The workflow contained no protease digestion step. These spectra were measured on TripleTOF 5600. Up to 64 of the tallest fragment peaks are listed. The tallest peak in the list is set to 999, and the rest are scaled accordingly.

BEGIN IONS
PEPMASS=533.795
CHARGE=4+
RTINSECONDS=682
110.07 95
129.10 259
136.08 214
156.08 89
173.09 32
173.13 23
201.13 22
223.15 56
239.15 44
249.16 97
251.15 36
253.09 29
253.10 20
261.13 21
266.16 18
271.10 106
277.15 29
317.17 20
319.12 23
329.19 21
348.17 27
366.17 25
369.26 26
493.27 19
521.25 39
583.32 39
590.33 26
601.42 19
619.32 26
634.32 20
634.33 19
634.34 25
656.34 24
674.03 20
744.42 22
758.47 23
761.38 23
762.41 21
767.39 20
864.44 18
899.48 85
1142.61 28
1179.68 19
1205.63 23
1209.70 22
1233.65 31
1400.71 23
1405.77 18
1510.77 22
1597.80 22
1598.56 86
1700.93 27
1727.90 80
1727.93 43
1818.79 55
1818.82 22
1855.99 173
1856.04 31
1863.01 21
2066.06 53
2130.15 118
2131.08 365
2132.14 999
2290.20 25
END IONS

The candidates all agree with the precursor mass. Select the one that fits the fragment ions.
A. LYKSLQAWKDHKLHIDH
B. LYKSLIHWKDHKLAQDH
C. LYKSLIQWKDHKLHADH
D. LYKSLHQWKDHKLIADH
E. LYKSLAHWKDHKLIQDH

Chosen: A (LYKSLQAWKDHKLHIDH).

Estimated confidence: 99%
What each peak is: imm. H at 110.07, imm. Y at 136.08, y1 at 156.08, a2 at 249.16, y2-18 at 253.09, y4^2 at 261.13, y2 at 271.10, b2 at 277.15, y3-18 at 366.17, y4 at 521.25, y15^3 at 619.32, y5 at 634.33, y10-17^2 at 656.34, y6-18 at 744.42, y6 at 762.41, y14^2 at 864.44, y7 at 899.48, y9 at 1142.61, b10 at 1233.65, y12-17 at 1510.77, y14 at 1727.90, y15 at 1855.99, precursor at 2132.14